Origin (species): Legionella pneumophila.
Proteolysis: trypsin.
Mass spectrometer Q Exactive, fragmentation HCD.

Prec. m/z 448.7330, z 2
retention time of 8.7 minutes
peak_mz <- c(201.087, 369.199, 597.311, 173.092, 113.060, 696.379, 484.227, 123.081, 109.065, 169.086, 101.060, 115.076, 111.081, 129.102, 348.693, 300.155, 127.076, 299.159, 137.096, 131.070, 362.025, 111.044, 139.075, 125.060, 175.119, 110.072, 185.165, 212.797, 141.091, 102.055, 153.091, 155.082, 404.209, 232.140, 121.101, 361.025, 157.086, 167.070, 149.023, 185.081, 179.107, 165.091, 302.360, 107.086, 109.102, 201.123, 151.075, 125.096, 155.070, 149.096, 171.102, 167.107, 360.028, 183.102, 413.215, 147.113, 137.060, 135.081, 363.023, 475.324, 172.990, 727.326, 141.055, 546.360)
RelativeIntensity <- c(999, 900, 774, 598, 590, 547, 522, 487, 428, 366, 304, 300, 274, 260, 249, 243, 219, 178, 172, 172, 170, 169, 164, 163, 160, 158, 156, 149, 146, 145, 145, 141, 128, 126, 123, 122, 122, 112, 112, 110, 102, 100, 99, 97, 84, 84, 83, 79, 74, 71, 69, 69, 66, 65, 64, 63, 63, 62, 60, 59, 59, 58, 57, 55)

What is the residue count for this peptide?
Residue count: 8.

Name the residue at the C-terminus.
The residue is arginine (R).

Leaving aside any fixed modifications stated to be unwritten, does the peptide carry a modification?
Modifications to report: none.

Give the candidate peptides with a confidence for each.
AEVLDHGR - near certain

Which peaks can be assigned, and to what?
Imm-E at 102.055, Imm-H at 110.072, a2 at 173.092, y1 at 175.119, b2 at 201.087, y2 at 232.140, y5^2+ at 299.159, b3 at 300.155, y6^2+ at 348.693, y3 at 369.199, y7-18^2+ at 404.209, y7^2+ at 413.215, y4 at 484.227, y5 at 597.311, y6 at 696.379

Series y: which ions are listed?
y1, y2, y3, y4, y5, y6 and y7.

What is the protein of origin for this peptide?
Large ribosomal subunit protein bL21 (rplU, Q5ZS68), residues 61 to 68.